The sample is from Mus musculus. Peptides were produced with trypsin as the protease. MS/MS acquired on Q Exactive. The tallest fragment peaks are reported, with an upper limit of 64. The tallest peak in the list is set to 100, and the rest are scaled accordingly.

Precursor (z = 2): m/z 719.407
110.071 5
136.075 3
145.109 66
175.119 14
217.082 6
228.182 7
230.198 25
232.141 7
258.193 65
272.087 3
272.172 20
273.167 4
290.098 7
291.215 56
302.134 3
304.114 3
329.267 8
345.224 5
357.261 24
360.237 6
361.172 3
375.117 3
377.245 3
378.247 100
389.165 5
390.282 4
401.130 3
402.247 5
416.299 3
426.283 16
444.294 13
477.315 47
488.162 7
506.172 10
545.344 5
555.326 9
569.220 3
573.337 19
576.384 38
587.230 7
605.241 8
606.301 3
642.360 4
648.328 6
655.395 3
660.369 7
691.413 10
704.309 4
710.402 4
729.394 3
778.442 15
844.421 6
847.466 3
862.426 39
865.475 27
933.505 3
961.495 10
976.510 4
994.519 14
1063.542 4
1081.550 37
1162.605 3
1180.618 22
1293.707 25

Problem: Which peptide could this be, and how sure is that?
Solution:
1. (+144.10)-LVSESSDVVSK(+144.10) (confidence 99%)

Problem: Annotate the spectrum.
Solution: cleaved tag = 145.109 | int(SE) = 217.082 | a1 = 230.198 | b1 = 258.193 | int(SSD-H2O) = 272.087 | int(SSD) = 290.098 | y1 = 291.215 | int(SDV) = 302.134 | int(SES) = 304.114 | a2 = 329.267 | b2 = 357.261 | y2-H2O = 360.237 | y2 = 378.247 | int(SSDV) = 389.165 | a3 = 416.299 | b3-H2O = 426.283 | b3 = 444.294 | y3 = 477.315 | a4 = 545.344 | b4-H2O = 555.326 | b4 = 573.337 | y4 = 576.384 | b5-H2O = 642.360 | b5 = 660.369 | y5 = 691.413 | precursor-H2O++ = 710.402 | b6-H2O = 729.394 | y6 = 778.442 | b7-H2O = 844.421 | y7-H2O = 847.466 | b7 = 862.426 | y7 = 865.475 | a8 = 933.505 | b8 = 961.495 | y8-H2O = 976.510 | y8 = 994.519 | y9-H2O = 1063.542 | y9 = 1081.550 | y10-H2O = 1162.605 | y10 = 1180.618

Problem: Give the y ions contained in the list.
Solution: y1, y2, y3, y4, y5, y6, y7, y8, y9 and y10.

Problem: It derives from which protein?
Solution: Keratin, type II cytoskeletal 8 (Krt8, P11679), residues 480 to 490.